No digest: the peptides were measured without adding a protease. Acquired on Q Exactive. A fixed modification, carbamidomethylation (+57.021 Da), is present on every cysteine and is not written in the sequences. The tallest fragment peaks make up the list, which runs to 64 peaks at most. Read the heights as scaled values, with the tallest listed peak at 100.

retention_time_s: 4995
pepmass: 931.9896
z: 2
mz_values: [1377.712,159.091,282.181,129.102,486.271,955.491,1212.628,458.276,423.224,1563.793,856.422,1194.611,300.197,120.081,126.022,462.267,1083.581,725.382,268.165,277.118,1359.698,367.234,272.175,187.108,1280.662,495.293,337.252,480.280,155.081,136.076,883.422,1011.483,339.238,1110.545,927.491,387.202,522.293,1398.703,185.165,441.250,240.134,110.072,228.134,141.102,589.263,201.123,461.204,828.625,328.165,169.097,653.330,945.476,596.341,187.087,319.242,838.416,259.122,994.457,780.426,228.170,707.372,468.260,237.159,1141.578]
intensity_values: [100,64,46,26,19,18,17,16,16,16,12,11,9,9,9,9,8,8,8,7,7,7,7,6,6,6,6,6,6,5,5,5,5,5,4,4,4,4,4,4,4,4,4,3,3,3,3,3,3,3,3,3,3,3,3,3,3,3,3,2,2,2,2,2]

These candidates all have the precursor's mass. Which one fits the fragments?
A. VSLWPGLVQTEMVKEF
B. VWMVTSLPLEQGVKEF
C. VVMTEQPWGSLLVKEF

A, that is, VSLWPGLVQTEMVKEF.

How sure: firm, 99%
What each peak is:
- 120.08: imm. F
- 155.08: int(PG)
- 159.09: imm. W
- 169.10: b2-H2O
- 187.11: b2
- 201.12: int(SL)
- 228.13: int(VQ)
- 228.17: int(VK)
- 268.17: int(PGL)
- 277.12: y2-H2O
- 282.18: b3-H2O
- 300.20: b3
- 367.23: int(PGLV)
- 387.20: int(SLW)
- 423.22: y3
- 458.28: a4
- 461.20: int(TEMV)
- 468.26: b4-H2O
- 486.27: b4
- 495.29: int(PGLVQ)
- 522.29: y4
- 596.34: int(PGLVQT)
- 653.33: y5
- 883.42: y7
- 994.46: y8-NH3
- 1011.48: y8
- 1110.55: y9
- 1280.66: y11
- 1359.70: y12-H2O
- 1377.71: y12
- 1563.79: y13